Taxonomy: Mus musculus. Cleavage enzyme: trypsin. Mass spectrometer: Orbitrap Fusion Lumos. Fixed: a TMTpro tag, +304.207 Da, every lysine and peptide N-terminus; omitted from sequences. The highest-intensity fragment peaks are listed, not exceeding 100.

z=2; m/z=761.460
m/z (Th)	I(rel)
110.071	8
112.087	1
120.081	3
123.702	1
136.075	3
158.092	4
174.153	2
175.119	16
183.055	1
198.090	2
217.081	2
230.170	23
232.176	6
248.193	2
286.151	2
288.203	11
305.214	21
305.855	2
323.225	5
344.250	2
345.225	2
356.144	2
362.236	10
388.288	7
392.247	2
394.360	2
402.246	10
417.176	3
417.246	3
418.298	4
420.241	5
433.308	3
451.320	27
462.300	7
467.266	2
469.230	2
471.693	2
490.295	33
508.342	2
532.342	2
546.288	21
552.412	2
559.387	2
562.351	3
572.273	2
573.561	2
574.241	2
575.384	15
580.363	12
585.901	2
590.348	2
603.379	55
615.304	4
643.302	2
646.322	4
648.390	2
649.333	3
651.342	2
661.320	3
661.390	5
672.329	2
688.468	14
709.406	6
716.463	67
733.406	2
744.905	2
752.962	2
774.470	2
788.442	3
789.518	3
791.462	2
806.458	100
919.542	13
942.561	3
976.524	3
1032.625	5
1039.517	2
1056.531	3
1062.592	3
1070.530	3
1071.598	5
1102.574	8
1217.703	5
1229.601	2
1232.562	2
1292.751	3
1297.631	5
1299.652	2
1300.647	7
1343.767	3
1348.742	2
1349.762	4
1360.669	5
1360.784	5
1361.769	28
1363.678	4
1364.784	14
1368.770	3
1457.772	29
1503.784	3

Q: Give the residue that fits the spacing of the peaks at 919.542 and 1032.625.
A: Here the gap is 113.083, a match for leucine or isoleucine (L/I) with its residue mass of 113.084.

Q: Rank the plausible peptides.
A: GQLLPQ(deam)EK
Confidence in the match: firm, 99%
Lower-ranked matches: none found

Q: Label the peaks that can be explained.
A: y1 451.32; y2 580.36; y3 709.41; y4 806.46; y5 919.54; y6 1032.63; b1 362.24; b2 490.30; b3 603.38; b4 716.46; b6 942.56; b7 1071.60; y1-H2O 433.31; y2-H2O 562.35; y4-H2O 788.44; a2 462.30; a3 575.38; a4 688.47; int PQ(deam)E 356.14; int LPQ(deam)E 469.23; tag ion 305.21

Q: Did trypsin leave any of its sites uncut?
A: None present.

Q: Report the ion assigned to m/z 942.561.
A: Assignment for m/z 942.561: b6, i.e. the first 6 residues (GQLLPQ), charge 1+.

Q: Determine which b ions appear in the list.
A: b1, b2, b3, b4, b6 and b7.

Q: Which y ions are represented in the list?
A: y1, y2, y3, y4, y5 and y6.